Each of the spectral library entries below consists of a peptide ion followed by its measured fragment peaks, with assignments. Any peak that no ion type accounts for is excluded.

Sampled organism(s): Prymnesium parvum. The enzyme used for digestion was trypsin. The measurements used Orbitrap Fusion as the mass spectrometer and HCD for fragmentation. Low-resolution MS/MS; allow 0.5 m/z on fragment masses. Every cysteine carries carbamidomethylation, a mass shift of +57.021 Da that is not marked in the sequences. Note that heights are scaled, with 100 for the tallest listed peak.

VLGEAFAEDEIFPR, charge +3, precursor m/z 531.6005
> 175.12 60 [y1+];
> 185.20 64 [a2+];
> 213.17 43 [b2+];
> 272.22 38 [y2+];
> 371.28 19 [a4+];
> 419.27 100 [y3+];
> 661.32 41 [y5+ or b12++];
> 776.44 29 [y6+];
> 905.42 12 [y7+];
> 976.52 13 [y8+]
Assignment confidence: 0.99

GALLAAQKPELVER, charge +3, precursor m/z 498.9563
> 129.13 43 [b2+];
> 157.10 14 [y1-H2O+];
> 175.14 19 [y1+];
> 242.20 29 [b3+];
> 313.23 5 [b7++];
> 435.82 10 [y7++];
> 516.39 8 [y4+];
> 535.34 8 [y9++];
> 570.82 18 [y10++];
> 627.30 8 [y11++ or y5-H2O+];
> 742.42 100 [y6+];
> 870.48 19 [y7+]
Assignment confidence: 0.99

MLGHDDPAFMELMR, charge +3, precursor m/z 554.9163
> 158.08 11 [y1-NH3+];
> 175.13 41 [y1+];
> 217.15 20 [a2+];
> 245.13 7 [b2+];
> 289.18 16 [y2-NH3+];
> 306.19 22 [y2+];
> 335.20 9 [b6++];
> 402.27 8 [y3-NH3+];
> 419.29 58 [y3+];
> 420.26 15 [y3+ 13C];
> 439.24 7 [b4+];
> 530.29 12 [y4-H2O+];
> 548.27 100 [y4+];
> 549.25 47 [y4+ 13C];
> 651.22 16 [b6-H2O+];
> 652.16 8 [b6-H2O+ 13C];
> 669.36 60 [b6+];
> 670.32 30 [b6+ 13C];
> 679.34 90 [y5+];
> 766.31 12 [b7+];
> 809.40 12 [y6-NH3+];
> 826.42 46 [y6+];
> 837.39 47 [b8+];
> 897.42 7 [y7+];
> 984.45 12 [b9+];
> 994.51 6 [y8+]
Assignment confidence: 0.99

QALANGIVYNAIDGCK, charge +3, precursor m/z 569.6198
> 136.14 100 [immonium Y];
> 147.15 19 [y1+];
> 172.07 6 [a2+];
> 200.14 9 [b2+];
> 285.18 7 [a3+];
> 296.25 10 [b3-NH3+];
> 307.20 9 [y2+];
> 313.17 11 [b3+];
> 364.17 54 [y3+];
> 384.23 12 [b4+];
> 461.18 6 [y4-H2O+];
> 479.17 46 [y4+];
> 537.21 21 [b6-H2O+];
> 538.29 38 [b6-NH3+];
> 555.24 35 [b6+];
> 592.30 35 [y5+];
> 650.42 11 [b7-H2O+];
> 651.37 14 [b7-NH3+];
> 663.35 37 [y6+];
> 668.32 8 [b7+];
> 760.30 9 [y7-NH3+];
> 767.45 10 [b8+];
> 777.43 36 [y7+];
> 923.44 10 [y8-NH3+];
> 940.45 41 [y8+];
> 1039.50 21 [y9+]
Assignment confidence: 0.99